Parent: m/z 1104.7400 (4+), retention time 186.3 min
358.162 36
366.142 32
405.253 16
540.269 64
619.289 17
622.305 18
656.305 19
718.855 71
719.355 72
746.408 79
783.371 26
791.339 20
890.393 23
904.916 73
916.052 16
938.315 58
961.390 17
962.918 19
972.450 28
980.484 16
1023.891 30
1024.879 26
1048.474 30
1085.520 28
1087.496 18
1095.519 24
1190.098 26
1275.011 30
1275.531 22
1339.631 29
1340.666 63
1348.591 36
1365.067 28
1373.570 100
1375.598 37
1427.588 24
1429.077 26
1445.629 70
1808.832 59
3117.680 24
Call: EEVVTVGNSVNEGLNQPTDDSC[Carbamidomethyl]FDPYTVSHYAVGDEWER with an M+1 precursor - possible
Fragment matches:
b3	358.16
b5-H2O	540.27
y4	619.29
y6	791.34
y7	890.39
y15 2+	904.92
y23 3+	916.05
y11	1348.59
y23-NH3 2+	1365.07
y23 2+	1373.57
y24-NH3 2+	1429.08
y15	1808.83

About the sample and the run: Sample: Homo sapiens. Conditions of this sample: material: saphenous vein tissue; clinical group: normal saphenous vein; extract: 4 M guanidine hydrochloride extract. Cleavage enzyme: trypsin. Ion dissociation was performed by HCD.